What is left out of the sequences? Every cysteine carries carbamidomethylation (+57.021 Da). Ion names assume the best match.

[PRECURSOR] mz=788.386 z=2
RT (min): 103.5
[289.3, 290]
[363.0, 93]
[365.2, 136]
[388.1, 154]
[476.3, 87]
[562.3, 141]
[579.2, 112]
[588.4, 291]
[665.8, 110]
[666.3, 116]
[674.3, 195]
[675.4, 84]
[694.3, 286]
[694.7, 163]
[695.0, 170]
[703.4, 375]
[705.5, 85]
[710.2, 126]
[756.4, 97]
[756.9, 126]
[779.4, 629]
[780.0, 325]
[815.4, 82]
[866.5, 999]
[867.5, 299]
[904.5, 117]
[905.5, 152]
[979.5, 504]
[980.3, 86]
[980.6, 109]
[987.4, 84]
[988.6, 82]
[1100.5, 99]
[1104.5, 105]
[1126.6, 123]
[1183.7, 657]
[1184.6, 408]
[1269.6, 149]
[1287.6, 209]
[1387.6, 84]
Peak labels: 289.3 (y(3)), 365.2 (a(4)), 388.1 (y(4)), 579.2 (b(6)-H2O), 588.4 (y(6)), 665.8 (y(12)^2), 694.3 (y(13)^2), 703.4 (y(7)), 710.2 (b(7)), 779.4 (precursor-H2O^2), 866.5 (y(8)), 867.5 (y(8) isotope), 979.5 (y(9)), 1126.6 (y(10)), 1183.7 (y(11)), 1184.6 (y(11) isotope), 1269.6 (b(12)-H2O), 1287.6 (b(12)), 1387.6 (y(13))
Proposed sequence: STGFGM[+15.9949]IYDSLVAAK (near certain)
PTMs: oxidation on M6
Elemental formula: C70H110N16O23S
Monoisotopic mass: 1574.7650 Da
Matched intensity: 70%
Cleavages seen: 10 of 14
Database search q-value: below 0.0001
Measured neutral mass: 1574.757 Da
Stretches of unproven order: S1-T2, S10-L11, A13-K15

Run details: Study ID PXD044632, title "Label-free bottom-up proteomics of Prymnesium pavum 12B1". The sample originates from Prymnesium parvum. Experimental condition: strain: 12B1; material: lyophilized cell pellet; extract: tryptic peptides (urea/SDS lysate). Digested with trypsin. Instrument: Orbitrap Fusion, CID. Low-resolution MS/MS; allow 0.5 m/z on fragment masses.